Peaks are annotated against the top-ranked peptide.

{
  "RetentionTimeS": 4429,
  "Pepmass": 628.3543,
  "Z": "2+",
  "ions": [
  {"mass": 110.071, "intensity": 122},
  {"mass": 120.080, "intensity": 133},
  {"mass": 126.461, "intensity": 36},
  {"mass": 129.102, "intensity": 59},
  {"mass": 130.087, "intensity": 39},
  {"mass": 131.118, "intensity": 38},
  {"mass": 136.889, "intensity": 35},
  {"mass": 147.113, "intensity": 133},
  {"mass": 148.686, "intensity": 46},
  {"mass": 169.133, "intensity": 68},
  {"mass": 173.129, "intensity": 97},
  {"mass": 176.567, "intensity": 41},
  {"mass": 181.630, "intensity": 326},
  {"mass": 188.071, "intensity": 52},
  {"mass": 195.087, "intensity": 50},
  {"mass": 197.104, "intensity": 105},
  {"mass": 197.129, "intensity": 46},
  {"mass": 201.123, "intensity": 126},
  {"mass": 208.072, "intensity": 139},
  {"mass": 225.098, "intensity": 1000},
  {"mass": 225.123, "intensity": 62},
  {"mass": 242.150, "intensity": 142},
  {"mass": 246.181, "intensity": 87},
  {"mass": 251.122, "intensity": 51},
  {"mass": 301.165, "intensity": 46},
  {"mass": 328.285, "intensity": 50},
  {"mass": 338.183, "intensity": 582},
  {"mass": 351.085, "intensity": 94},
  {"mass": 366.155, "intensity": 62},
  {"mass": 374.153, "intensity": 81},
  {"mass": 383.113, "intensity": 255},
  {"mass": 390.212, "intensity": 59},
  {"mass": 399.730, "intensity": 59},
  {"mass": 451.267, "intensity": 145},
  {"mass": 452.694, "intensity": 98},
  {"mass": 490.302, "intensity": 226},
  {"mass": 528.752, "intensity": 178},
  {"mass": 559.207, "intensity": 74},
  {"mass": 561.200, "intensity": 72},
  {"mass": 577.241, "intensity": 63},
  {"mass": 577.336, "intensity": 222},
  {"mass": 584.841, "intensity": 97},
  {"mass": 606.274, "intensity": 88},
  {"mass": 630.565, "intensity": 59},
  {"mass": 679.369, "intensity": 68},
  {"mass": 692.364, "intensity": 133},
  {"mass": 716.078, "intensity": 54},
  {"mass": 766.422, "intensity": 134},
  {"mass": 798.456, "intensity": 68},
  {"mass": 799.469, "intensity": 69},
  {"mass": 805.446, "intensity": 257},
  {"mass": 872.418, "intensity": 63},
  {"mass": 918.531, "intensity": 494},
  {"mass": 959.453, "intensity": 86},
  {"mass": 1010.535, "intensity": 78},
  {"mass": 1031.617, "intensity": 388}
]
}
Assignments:
147.113  y1
246.181  y2
490.302  y4
577.336  y5
692.364  y6
805.446  y7
918.531  y8
1031.617  y9
584.841  y10++
225.098  b2
338.183  b3
451.267  b4
679.369  b6
1010.535  b9
129.102  y1-H2O
130.087  y1-NH3
197.104  a2
110.071  imm(H)
120.080  imm(F)
Match: SHLLIDSPFVK (very strong)
PTMs: none
Formula: C59H94N14O16
Calculated mass: 1254.6972 Da
Intensity explained: 58%
Bonds covered: 9 of 10
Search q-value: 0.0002
Precursor neutral mass: 1254.694 Da
Residues whose order the peaks leave open: P8-F9

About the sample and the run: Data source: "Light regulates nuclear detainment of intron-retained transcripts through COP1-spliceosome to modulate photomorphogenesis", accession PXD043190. Origin (species): Arabidopsis thaliana. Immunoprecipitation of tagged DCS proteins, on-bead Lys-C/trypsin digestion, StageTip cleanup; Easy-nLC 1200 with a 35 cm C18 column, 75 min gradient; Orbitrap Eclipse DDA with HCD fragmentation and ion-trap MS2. Sample details: genotype: DCS2 overexpression (YFP tag); treatment: immunoprecipitation bait DCS2 (YFP tag). The peptides result from digestion with trypsin. Fragmentation was carried out by HCD.